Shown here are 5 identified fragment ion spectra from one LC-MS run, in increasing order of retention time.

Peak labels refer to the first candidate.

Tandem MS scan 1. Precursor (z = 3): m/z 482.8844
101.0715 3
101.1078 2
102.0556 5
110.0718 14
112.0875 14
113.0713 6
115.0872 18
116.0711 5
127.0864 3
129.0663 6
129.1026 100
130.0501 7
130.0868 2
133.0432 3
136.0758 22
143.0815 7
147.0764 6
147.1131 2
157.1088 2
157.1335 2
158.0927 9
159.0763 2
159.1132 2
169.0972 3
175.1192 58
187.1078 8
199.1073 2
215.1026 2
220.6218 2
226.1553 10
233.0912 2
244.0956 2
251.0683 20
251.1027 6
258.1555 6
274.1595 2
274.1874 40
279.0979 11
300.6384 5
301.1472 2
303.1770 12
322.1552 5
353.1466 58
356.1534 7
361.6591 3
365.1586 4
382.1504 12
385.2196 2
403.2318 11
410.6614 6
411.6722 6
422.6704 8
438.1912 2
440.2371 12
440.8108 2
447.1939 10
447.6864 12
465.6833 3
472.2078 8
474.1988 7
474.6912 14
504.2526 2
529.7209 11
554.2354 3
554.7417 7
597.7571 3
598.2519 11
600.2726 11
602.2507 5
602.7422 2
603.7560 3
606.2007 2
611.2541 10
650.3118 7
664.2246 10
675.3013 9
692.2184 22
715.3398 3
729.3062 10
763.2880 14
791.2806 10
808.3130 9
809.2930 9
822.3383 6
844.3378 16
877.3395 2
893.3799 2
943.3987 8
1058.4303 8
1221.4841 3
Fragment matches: 175.12 y1 | 303.18 y2 | 440.24 y3 | 220.62 y3²⁺ | 600.27 y4 | 300.64 y4²⁺ | 729.31 y5 | 365.16 y5²⁺ | 844.34 y6 | 422.67 y6²⁺ | 943.40 y7 | 472.21 y7²⁺ | 1058.43 y8 | 529.72 y8²⁺ | 1221.48 y9 | 611.25 y9²⁺ | 675.30 y10²⁺ | 226.16 b2 | 504.25 b4 | 157.11 y1-H2O | 158.09 y1-NH3 | 356.15 y5-H2O²⁺ | 602.25 y9-H2O²⁺ | 602.74 y9-NH3²⁺ | 101.07 imm Q | 101.11 imm K | 102.06 imm E | 110.07 imm H | 112.09 imm R-NH3 | 133.04 imm C(cam) | 136.08 imm Y
Possible identities:
1. PKYDVDEC[Carbamidomethyl]HQR: very strong, 99%
Elemental formula: C60H91N19O21S
Bond coverage: 10 of 10
Protein match: DNA-directed RNA polymerase subunit beta (rpoB, Q1D7U3)
Neutral mass: 1445.631 Da

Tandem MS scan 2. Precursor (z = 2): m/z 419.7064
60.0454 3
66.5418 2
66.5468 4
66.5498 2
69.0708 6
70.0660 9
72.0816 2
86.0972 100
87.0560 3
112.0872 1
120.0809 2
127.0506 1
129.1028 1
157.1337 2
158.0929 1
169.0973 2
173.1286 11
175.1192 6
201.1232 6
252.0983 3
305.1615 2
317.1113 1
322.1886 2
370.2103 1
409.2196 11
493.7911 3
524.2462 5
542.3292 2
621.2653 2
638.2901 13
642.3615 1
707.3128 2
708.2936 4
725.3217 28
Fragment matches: 175.12 y1 | 322.19 y2 | 409.22 y3 | 524.25 y4 | 638.29 y5 | 725.32 y6 | 201.12 b2 | 158.09 y1-NH3 | 305.16 y2-NH3 | 621.27 y5-NH3 | 707.31 y6-H2O | 708.29 y6-NH3 | 173.13 a2 | 317.11 int SND | 60.05 imm S | 86.10 imm L/I | 87.06 imm N | 112.09 imm R-NH3 | 120.08 imm F
Possible identities:
1. ISNDSFR: very strong, 99%
Elemental formula: C35H55N11O13
Bond coverage: 6 of 6
Protein match: Type IV major pilin protein PilA (pilA, Q59589)
Neutral mass: 837.398 Da

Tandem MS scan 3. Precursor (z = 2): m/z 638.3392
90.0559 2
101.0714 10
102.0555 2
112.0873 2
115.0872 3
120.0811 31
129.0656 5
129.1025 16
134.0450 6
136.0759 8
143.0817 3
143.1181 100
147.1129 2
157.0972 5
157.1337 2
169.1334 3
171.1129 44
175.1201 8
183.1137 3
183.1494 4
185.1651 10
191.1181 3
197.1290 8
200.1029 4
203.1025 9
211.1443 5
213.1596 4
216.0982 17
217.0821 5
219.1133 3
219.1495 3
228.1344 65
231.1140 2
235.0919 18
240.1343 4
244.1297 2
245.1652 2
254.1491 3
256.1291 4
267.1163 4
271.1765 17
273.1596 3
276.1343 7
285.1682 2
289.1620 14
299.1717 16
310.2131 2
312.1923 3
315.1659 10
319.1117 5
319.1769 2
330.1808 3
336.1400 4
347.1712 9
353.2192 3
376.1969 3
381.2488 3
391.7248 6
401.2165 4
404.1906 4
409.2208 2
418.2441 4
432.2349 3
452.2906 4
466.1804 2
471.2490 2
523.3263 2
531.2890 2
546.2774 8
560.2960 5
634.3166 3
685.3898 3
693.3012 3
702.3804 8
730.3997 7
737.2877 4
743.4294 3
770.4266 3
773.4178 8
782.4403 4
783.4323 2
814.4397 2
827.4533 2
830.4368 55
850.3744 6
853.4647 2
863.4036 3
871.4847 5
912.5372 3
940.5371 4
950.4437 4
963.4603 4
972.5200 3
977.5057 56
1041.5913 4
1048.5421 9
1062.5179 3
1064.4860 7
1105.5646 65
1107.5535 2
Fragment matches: 134.05 y1 | 235.09 y2 | 336.14 y3 | 546.28 y5 | 702.38 y6 | 773.42 y7 | 830.44 y8 | 977.51 y9 | 1048.54 y10 | 1105.56 y11 | 171.11 b2 | 228.13 b3 | 299.17 b4 | 730.40 b8 | 827.45 b9 | 940.54 b10 | 1041.59 b11 | 217.08 y2-H2O | 143.12 a2 | 271.18 a4 | 912.54 a10 | 101.07 int GA-CO | 129.07 int GA | 129.10 int VG-CO | 157.10 int VG | 183.15 int PL-CO | 191.12 int AF-CO | 203.10 int TT | 211.14 int PL | 219.11 int AF | 276.13 int GAF | 285.17 int GAR | 312.19 int PLT | 347.17 int AFGA | 432.23 int FGAR | 112.09 imm R-NH3 | 120.08 imm F
Possible identities:
1. AVGAFGARPLTTD: very strong, 99%
Elemental formula: C56H90N16O18
Bond coverage: 11 of 12
Protein match: Outer membrane efflux protein domain protein (MXAN_6487, Q1CYB4)
Neutral mass: 1274.664 Da

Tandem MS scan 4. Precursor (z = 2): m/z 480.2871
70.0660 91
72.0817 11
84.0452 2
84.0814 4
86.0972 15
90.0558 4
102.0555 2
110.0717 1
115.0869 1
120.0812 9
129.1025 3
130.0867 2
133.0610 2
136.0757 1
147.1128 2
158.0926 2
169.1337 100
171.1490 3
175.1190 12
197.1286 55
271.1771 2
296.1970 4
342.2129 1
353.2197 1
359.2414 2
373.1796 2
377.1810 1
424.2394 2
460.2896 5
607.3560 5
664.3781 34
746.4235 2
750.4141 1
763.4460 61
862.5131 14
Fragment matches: 175.12 y1 | 359.24 y3 | 460.29 y4 | 607.36 y5 | 664.38 y6 | 763.45 y7 | 862.51 y8 | 197.13 b2 | 296.20 b3 | 353.22 b4 | 158.09 y1-NH3 | 271.18 y2-NH3 | 342.21 y3-NH3 | 746.42 y7-NH3 | 169.13 a2 | 377.18 int GFTA | 70.07 imm P | 72.08 imm V | 86.10 imm L/I | 120.08 imm F
Possible identities:
1. PVVGFTALR: very strong, 99%
Elemental formula: C45H74N12O11
Bond coverage: 7 of 8
Protein match: Bacterial Ig-like domain (Group 1)/fibronectin type III domain protein (MXAN_5837, Q1D049)
Neutral mass: 958.560 Da

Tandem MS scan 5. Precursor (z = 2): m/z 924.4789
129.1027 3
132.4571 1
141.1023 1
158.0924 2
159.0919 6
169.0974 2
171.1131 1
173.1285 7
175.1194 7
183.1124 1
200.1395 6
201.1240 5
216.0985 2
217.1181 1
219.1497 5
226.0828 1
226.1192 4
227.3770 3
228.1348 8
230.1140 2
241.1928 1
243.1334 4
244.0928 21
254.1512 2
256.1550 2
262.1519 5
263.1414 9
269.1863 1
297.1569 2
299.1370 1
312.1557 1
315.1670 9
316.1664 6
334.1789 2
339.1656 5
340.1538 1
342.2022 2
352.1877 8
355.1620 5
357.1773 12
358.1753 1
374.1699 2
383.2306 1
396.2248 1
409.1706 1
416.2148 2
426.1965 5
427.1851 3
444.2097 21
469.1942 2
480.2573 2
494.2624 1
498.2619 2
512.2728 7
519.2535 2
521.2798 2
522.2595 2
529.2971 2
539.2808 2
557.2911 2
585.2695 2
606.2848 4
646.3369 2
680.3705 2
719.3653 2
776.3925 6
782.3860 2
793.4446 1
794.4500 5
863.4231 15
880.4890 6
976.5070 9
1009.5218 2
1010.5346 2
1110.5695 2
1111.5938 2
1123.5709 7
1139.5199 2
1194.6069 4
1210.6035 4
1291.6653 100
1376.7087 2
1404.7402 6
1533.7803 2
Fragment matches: 175.12 y1 | 262.15 y2 | 519.25 y5 | 606.28 y6 | 719.37 y7 | 776.39 y8 | 863.42 y9 | 976.51 y10 | 1123.57 y11 | 1194.61 y12 | 1291.67 y13 | 646.34 y13²⁺ | 1404.74 y14 | 1533.78 y15 | 201.12 b2 | 315.17 b3 | 444.21 b4 | 557.29 b5 | 158.09 y1-NH3 | 374.17 y3-NH3 | 183.11 b2-H2O | 297.16 b3-H2O | 426.20 b4-H2O | 427.19 b4-NH3 | 539.28 b5-H2O | 173.13 a2 | 416.21 a4 | 529.30 a5 | 141.10 int PA-CO | 169.10 int PA | 171.11 int GL | 200.14 int LN-CO | 216.10 int SGA | 226.08 int NE-H2O | 228.13 int LN | 243.13 int EL | 244.09 int NE | 316.17 int PAF | 339.17 int LNE-H2O | 357.18 int LNE
Possible identities:
1. SLNELPAFLSGLSGAESR: very strong, 99%
Elemental formula: C80H130N22O28
Bond coverage: 14 of 17
Protein match: Xaa-Pro aminopeptidase (pepP, Q1DAR8)
Neutral mass: 1846.943 Da

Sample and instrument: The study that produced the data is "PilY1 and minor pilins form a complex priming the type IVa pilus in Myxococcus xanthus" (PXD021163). Origin (species): Myxococcus xanthus DK 1622. Sample details: strain: DK1622 derivative. The sample was digested using trypsin. The spectra were recorded on Q Exactive.